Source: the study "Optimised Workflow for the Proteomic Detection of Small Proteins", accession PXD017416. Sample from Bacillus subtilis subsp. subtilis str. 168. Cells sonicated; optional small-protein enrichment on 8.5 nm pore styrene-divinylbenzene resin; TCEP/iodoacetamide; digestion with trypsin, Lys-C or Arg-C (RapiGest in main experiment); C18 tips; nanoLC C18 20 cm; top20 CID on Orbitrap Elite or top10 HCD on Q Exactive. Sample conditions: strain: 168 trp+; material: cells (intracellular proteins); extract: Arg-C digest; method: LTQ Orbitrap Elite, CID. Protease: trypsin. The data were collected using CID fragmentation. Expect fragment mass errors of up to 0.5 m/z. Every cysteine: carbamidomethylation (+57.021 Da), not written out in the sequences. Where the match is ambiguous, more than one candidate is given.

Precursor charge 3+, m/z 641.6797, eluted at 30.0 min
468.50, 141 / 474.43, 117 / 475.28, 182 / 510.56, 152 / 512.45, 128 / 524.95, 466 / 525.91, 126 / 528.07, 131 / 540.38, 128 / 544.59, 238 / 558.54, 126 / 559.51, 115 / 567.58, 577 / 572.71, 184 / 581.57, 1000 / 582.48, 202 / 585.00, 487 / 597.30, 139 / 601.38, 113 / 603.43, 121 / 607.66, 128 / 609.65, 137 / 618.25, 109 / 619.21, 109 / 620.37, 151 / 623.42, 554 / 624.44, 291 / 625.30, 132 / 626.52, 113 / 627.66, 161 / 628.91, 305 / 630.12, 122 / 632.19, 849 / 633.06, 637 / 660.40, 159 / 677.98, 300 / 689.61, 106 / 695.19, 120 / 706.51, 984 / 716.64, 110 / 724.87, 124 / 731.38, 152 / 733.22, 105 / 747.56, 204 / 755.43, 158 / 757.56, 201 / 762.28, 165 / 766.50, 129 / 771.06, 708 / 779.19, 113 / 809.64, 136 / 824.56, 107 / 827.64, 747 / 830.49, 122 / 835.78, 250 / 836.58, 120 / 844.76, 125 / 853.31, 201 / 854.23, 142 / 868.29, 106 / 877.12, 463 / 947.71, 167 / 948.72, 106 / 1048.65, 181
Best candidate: VAVLEGGEPKVIANAEGNR (near certain, 99%)
PTMs: none; Monoisotopic mass: 1922.0221 Da; Precursor error: -2.5 ppm; Bond coverage: 11 of 18; Cleavage: one end was not made by the enzyme
Fragment matches: 706.51 -> y_14^2, 632.19 -> b_13^2, 827.64 -> y_16^2, 771.06 -> y_15^2, 623.42 -> b_13-H2O^2, 585.00 -> y_11^2, 877.12 -> y_17^2, 677.98 -> y_13^2, 475.28 -> y_4, 660.40 -> y_6, 755.43 -> b_8, 731.38 -> y_7, 512.45 -> b_5, 540.38 -> b_11^2, 724.87 -> b_15^2, 689.61 -> b_14^2